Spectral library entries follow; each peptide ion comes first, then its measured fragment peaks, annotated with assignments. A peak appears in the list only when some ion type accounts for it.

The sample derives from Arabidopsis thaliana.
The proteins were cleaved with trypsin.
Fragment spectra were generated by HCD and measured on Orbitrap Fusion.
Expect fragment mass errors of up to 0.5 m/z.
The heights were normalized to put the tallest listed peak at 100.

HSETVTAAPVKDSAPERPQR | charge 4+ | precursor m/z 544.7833
225.18;8 = b2+
455.19;14 = b4+
460.77;100 = y12+++
470.71;23 = y8++
528.38;62 = y9++
540.37;27 = parent-H2O++++
554.25;13 = b5+
592.52;75 = y10++
637.31;19 = b6-H2O+
642.04;35 = y11++
655.27;10 = b6+
690.35;99 = y12++
708.42;20 = b7-H2O+
709.45;9 = b7-H2O+ M+1
725.89;34 = y13++
726.36;17 = b7+
761.41;26 = y14++
779.43;18 = b8-H2O+
780.51;8 = b8-H2O+ M+1
797.49;26 = b8+
798.43;14 = b8+ M+1
812.22;34 = y15++
861.75;7 = y16++
912.04;7 = y17++
Probability: 99%

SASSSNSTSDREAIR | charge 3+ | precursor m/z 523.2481
246.04;6 = b3+
359.19;5 = y3+
423.93;7 = y7++
574.75;9 = y10++
618.57;25 = y11++
662.03;35 = y12++
705.33;100 = y13++
740.90;3 = y14++
Probability: 99%